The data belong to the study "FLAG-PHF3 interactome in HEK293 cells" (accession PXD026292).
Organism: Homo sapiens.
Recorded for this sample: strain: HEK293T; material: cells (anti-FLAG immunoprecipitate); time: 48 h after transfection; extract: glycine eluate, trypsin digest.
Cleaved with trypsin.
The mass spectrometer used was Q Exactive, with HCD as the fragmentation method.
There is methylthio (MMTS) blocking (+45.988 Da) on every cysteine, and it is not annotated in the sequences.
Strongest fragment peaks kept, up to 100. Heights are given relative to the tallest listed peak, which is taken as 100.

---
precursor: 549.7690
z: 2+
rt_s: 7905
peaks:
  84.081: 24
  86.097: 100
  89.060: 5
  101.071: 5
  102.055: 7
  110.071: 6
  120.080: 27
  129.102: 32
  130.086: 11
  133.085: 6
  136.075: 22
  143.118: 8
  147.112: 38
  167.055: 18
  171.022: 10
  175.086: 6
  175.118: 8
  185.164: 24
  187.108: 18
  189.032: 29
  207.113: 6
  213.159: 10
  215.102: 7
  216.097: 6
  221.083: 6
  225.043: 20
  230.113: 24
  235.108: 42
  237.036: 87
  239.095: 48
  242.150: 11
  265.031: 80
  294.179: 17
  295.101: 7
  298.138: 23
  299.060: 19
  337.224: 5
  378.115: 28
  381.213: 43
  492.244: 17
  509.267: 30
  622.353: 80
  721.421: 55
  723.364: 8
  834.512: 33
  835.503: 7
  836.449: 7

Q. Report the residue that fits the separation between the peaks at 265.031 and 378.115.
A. The gap is 113.084, which matches leucine or isoleucine (L/I), residue mass 113.084.

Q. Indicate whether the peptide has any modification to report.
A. No, nothing to report.

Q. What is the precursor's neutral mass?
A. 1097.523 Da. Working: subtract the proton mass 1.00728 from the m/z, then multiply by 2.

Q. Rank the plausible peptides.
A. DCLVLQSFK
Probability: 99%

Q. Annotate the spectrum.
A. 147.11 y1; 294.18 y2; 381.21 y3; 509.27 y4; 622.35 y5; 721.42 y6; 834.51 y7; 265.03 b2; 378.12 b3; 129.10 y1-H2O; 130.09 y1-NH3; 492.24 y4-NH3; 237.04 a2; 185.16 int. LV-CO; 207.11 int. SF-CO; 213.16 int. LV; 216.10 int. QS; 235.11 int. SF; 242.15 int. LQ; 84.08 immonium K-NH3; 86.10 immonium L/I; 101.07 immonium Q; 120.08 immonium F

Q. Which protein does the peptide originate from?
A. Phosphatidylinositol 4-phosphate 5-kinase type-1 alpha (PIP5K1A, Q99755), residues 311 to 319; the same sequence is also encoded elsewhere (other genes: 1).